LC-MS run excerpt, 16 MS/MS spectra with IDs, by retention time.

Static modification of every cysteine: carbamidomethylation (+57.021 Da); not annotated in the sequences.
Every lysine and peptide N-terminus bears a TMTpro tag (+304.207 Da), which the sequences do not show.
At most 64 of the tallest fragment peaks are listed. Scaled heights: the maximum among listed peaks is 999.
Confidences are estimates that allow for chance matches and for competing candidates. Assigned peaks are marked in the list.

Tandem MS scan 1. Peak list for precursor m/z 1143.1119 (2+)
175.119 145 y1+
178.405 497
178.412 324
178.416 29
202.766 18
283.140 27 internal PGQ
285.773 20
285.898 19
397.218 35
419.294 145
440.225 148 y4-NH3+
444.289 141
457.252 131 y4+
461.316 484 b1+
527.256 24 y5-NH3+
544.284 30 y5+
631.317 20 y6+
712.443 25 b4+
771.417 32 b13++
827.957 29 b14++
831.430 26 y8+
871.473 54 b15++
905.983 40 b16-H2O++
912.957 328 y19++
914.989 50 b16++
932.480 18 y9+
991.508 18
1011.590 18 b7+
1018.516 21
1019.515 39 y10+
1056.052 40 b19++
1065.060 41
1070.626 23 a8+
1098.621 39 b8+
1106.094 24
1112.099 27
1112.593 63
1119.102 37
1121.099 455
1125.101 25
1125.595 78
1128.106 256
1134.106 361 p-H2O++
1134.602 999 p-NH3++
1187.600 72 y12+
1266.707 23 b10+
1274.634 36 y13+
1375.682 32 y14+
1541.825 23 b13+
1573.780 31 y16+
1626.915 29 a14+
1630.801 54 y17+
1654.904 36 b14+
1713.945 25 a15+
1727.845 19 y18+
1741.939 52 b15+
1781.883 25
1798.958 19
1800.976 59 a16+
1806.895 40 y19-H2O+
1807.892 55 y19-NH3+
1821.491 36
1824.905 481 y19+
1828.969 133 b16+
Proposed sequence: RPPGPTTSPASTSLSSPGQR
Certainty: near certain
Mass error: -0.2 ppm

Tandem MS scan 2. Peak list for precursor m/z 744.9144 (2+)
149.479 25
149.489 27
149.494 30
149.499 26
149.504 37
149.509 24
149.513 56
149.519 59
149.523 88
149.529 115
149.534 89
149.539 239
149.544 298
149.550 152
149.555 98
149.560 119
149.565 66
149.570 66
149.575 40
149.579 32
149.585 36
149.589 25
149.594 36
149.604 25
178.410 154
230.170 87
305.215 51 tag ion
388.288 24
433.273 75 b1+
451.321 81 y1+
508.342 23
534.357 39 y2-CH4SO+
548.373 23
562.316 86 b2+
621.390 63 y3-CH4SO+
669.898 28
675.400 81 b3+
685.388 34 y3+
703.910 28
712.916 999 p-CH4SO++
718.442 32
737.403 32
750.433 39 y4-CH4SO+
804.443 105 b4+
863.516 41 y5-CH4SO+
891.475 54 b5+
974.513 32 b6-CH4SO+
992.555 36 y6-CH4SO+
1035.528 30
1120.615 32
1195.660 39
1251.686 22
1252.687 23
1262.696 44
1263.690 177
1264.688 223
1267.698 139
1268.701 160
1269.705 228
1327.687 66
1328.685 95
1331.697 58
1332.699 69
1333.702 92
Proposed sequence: QELESM(+15.99)K
Certainty: very likely
Mass error: -0.6 ppm

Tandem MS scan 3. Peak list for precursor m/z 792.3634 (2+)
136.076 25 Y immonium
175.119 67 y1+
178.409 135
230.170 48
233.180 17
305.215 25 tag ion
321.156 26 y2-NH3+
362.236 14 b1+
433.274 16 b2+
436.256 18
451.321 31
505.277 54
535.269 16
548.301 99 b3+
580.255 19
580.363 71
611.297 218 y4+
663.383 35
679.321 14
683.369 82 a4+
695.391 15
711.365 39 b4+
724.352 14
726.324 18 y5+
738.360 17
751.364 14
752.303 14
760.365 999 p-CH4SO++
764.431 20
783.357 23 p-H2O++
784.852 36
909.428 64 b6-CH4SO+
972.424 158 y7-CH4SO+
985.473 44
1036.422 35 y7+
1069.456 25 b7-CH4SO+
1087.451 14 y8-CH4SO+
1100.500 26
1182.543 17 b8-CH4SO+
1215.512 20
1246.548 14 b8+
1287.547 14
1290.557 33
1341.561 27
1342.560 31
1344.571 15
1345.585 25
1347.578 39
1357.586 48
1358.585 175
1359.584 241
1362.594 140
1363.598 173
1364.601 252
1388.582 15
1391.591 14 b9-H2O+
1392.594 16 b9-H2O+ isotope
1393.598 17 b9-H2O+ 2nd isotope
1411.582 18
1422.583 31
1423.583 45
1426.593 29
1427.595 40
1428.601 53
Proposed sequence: GADYM(+15.99)DCLYR
Certainty: very likely
Mass error: +2.6 ppm

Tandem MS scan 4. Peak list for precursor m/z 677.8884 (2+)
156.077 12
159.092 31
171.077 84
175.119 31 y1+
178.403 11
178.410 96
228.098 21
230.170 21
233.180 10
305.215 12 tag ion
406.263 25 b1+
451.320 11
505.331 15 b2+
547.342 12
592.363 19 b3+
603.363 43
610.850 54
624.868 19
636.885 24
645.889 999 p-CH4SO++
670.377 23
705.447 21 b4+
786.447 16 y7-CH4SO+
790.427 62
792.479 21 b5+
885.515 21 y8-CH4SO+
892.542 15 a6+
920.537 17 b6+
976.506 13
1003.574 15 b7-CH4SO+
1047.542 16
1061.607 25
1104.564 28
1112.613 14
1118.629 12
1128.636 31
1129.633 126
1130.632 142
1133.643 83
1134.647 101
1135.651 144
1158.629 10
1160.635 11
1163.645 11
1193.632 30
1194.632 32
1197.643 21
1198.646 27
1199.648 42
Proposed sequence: TVSLSQM(+15.99)LR
Certainty: very likely
Mass error: +0.9 ppm

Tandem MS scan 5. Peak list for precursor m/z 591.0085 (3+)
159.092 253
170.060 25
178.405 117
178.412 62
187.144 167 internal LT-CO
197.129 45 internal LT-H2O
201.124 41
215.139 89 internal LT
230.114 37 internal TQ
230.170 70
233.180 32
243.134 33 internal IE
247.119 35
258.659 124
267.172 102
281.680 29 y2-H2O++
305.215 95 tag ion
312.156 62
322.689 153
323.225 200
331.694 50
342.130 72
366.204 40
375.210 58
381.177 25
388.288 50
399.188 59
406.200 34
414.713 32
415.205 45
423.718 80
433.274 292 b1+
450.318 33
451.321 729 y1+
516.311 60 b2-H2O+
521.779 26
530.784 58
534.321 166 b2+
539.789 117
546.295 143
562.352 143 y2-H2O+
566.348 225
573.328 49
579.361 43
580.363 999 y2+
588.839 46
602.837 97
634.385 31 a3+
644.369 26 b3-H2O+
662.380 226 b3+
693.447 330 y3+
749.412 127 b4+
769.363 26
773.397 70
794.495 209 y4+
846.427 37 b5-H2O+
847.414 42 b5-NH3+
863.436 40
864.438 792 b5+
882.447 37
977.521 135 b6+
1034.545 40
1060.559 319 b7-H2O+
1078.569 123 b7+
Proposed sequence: QTQSDLTIEK
Certainty: near certain
Mass error: +0.9 ppm

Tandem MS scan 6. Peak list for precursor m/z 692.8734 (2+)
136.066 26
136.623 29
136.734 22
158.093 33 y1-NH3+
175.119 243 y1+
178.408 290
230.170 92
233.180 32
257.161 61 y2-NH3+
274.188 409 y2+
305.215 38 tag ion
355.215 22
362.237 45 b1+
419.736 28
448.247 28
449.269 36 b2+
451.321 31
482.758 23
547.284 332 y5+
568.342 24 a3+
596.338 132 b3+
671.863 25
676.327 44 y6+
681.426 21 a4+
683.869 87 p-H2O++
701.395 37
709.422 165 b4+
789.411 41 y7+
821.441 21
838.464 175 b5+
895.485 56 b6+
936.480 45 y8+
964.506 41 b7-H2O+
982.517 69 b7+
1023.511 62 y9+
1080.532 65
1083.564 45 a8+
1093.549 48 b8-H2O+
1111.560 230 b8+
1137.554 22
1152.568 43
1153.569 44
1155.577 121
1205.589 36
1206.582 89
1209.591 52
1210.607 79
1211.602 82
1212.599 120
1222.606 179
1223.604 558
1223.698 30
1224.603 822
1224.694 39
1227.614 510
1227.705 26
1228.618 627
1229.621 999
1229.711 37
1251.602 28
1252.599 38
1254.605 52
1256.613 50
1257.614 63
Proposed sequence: GSFLEGSEVR
Certainty: near certain
Mass error: +0.3 ppm

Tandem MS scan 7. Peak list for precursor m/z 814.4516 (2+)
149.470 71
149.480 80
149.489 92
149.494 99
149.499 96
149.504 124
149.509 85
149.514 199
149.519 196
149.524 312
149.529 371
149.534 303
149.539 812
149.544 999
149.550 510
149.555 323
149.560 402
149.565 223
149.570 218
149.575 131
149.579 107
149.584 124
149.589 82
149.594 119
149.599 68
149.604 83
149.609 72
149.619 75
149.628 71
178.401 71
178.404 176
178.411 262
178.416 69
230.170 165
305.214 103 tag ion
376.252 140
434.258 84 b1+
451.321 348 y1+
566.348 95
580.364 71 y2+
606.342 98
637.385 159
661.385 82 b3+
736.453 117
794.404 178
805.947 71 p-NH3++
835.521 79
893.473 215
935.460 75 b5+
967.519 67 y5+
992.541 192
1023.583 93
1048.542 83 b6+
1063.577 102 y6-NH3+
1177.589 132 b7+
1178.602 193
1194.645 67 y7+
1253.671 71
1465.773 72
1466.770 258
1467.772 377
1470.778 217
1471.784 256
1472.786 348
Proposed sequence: ENLCNLEK
Certainty: very likely
Mass error: -0.6 ppm

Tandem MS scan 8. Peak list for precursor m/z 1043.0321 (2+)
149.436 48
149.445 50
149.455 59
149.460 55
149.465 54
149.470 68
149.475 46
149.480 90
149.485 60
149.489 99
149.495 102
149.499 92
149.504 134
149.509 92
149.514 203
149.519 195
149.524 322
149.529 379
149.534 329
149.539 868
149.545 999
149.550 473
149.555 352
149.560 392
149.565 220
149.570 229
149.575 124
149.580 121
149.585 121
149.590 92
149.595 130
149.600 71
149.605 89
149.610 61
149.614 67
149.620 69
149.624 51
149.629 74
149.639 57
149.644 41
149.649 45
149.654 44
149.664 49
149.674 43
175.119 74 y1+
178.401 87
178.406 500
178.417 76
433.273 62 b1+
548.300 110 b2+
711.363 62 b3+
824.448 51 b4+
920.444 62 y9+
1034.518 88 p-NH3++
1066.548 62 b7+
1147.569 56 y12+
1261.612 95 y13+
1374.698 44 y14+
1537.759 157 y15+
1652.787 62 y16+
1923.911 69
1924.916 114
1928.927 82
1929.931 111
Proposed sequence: QDYLNGAVSGSVQATDR
Certainty: very likely
Mass error: +1.8 ppm

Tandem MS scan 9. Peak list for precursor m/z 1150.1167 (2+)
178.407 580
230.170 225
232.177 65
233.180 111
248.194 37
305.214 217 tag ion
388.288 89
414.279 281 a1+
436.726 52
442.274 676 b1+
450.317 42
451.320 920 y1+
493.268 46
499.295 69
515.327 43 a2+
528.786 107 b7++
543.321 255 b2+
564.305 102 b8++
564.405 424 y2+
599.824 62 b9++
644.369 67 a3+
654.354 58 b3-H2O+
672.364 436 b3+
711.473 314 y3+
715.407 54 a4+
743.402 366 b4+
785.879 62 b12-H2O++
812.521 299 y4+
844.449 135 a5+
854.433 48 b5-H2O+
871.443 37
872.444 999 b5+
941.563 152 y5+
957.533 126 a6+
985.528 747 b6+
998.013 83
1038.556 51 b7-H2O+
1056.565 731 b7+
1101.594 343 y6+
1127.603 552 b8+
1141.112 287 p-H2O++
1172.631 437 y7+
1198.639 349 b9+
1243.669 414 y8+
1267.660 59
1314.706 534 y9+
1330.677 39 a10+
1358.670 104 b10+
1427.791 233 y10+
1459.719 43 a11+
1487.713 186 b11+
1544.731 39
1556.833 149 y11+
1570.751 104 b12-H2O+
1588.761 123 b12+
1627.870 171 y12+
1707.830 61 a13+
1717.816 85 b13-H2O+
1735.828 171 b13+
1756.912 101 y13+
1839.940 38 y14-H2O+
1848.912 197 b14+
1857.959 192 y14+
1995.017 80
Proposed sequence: HTEAEIAAACETFLK
Certainty: near certain
Mass error: +0.6 ppm

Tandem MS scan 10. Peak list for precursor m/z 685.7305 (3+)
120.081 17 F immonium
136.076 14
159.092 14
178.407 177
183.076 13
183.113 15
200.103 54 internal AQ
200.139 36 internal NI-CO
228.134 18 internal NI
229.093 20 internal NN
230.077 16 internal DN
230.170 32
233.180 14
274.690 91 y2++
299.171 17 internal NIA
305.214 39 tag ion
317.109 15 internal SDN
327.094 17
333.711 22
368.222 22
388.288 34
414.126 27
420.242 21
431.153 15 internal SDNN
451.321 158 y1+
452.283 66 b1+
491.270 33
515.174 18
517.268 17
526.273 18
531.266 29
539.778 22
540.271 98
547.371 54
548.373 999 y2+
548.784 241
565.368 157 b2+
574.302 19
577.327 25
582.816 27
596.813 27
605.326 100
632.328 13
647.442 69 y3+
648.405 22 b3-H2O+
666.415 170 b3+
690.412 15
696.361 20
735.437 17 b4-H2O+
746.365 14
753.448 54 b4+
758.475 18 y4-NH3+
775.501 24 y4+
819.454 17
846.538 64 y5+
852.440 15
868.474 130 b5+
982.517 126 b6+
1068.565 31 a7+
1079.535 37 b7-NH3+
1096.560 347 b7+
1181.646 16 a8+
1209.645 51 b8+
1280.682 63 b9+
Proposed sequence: FLTSDNNIAQVPK
Certainty: near certain
Mass error: +1.9 ppm

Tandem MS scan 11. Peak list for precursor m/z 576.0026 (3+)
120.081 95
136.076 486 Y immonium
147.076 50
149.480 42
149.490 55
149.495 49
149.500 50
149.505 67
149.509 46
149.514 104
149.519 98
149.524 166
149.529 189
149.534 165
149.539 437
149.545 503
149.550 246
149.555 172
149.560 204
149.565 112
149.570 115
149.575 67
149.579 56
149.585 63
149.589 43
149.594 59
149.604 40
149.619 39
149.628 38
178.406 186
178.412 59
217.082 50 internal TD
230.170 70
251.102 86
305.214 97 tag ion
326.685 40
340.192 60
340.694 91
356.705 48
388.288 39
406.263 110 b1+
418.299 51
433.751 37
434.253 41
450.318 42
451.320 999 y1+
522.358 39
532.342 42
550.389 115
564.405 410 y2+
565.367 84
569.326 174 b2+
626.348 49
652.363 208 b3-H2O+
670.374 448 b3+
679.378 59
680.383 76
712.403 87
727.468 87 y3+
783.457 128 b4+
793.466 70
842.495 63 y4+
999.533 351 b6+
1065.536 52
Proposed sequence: TYTLTDYLK
Certainty: near certain
Mass error: +0.8 ppm

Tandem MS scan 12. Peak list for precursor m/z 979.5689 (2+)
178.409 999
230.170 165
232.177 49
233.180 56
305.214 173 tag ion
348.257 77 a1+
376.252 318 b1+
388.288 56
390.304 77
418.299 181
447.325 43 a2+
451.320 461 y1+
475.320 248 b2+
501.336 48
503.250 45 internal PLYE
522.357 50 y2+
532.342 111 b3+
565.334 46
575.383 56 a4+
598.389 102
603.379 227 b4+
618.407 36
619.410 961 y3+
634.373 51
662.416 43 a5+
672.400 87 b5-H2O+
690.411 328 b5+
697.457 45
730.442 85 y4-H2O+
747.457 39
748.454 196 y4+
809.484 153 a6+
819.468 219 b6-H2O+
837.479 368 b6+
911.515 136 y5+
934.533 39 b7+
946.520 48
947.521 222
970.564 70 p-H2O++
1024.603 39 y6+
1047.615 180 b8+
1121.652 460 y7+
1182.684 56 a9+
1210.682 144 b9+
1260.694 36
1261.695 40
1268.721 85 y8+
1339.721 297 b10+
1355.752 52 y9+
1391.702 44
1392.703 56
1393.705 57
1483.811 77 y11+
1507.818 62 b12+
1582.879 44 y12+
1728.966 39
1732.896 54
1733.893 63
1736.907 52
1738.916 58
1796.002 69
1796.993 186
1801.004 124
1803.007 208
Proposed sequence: AVGASFPLYEPAK
Certainty: near certain
Mass error: +3.2 ppm

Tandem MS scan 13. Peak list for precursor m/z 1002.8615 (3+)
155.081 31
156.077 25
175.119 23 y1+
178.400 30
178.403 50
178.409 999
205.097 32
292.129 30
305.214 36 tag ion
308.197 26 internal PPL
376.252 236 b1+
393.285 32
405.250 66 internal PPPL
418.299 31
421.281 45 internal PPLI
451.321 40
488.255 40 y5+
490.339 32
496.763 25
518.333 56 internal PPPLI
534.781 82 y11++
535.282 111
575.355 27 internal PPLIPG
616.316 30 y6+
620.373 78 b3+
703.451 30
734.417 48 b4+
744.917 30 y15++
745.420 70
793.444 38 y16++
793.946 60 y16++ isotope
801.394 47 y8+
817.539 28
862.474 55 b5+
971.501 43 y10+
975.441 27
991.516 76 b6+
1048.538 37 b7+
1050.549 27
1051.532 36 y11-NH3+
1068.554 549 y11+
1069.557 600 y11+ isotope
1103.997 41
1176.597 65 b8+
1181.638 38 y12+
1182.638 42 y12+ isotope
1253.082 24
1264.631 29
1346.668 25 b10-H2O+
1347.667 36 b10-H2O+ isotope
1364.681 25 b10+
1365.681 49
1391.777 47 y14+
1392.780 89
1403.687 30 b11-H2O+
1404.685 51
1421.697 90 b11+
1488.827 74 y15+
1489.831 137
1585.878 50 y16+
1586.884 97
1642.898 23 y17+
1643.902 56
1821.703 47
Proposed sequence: APFNQEGQSTGPPPLIPGLGQQGAQGR
Certainty: near certain
Mass error: -0.6 ppm

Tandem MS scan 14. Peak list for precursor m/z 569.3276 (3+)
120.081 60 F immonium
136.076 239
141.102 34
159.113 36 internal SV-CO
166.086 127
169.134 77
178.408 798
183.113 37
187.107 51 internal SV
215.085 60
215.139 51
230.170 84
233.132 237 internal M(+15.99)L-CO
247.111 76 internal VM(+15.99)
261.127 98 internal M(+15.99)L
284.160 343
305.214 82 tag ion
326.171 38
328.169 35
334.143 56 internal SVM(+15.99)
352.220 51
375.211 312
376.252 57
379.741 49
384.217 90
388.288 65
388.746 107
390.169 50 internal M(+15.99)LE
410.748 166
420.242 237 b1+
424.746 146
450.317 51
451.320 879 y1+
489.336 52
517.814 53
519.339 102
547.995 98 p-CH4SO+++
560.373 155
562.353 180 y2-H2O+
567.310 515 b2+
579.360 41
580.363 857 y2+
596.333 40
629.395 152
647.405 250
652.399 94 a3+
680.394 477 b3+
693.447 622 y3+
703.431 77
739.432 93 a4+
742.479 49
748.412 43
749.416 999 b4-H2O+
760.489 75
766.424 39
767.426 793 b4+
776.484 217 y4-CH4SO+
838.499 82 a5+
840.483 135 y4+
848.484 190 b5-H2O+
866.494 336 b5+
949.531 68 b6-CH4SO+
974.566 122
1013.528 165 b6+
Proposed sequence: DFLSVM(+15.99)LEK
Certainty: near certain
Mass error: -0.5 ppm

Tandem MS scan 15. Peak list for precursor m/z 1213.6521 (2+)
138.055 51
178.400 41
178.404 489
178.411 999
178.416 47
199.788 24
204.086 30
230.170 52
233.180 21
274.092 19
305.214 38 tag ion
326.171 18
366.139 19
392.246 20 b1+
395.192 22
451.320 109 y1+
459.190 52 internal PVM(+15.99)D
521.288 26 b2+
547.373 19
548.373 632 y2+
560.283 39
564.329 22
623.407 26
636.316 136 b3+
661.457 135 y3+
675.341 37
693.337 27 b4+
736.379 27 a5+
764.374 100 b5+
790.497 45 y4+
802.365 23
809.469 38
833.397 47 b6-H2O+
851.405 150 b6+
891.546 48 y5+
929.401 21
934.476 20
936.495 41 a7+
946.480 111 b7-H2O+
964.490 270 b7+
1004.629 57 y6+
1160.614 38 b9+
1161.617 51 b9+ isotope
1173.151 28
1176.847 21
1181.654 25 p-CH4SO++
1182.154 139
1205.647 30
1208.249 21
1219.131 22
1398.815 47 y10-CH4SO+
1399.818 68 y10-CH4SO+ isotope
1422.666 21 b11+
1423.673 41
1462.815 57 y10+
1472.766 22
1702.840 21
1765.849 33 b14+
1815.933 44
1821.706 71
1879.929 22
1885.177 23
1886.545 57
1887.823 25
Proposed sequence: SEDGASLPVM(+15.99)DLTELPK
Certainty: near certain
Mass error: -0.4 ppm

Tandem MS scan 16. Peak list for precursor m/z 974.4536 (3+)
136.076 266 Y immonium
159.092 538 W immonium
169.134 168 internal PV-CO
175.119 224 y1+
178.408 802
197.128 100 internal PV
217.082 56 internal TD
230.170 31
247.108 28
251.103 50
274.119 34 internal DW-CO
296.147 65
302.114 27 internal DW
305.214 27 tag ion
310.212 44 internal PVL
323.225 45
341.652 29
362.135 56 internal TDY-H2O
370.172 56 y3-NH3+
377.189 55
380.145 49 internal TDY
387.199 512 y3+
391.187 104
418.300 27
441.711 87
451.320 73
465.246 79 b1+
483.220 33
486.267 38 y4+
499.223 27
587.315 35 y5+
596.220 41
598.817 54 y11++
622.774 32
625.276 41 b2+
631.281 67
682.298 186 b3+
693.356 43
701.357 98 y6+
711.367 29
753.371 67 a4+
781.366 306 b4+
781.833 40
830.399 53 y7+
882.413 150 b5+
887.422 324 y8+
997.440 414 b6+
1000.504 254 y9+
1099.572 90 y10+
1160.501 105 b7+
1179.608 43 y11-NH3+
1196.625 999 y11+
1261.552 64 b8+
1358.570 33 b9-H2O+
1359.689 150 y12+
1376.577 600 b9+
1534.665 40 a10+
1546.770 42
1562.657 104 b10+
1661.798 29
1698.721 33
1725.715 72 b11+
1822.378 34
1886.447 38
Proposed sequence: CCGVTDYTDWYPVLGENTVPDR
Certainty: near certain
Mass error: +2.0 ppm

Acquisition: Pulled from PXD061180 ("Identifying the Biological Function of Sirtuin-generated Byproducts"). Sample species: Homo sapiens. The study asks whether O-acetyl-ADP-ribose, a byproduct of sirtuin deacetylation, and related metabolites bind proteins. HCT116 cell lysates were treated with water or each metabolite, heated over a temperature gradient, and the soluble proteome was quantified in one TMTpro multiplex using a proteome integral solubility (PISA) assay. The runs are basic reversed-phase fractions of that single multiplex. The sample: strain: HCT116; material: cell lysate; extract: soluble fraction after 48-58 °C heat gradient; multiplexed treatments: water control, O-acetyl-ADP-ribose, ADP-ribose, nicotinamide, NAD, AMP (1 mM each). Cleaved with trypsin. Acquisition details: instrument Orbitrap Fusion Lumos, fragmentation HCD.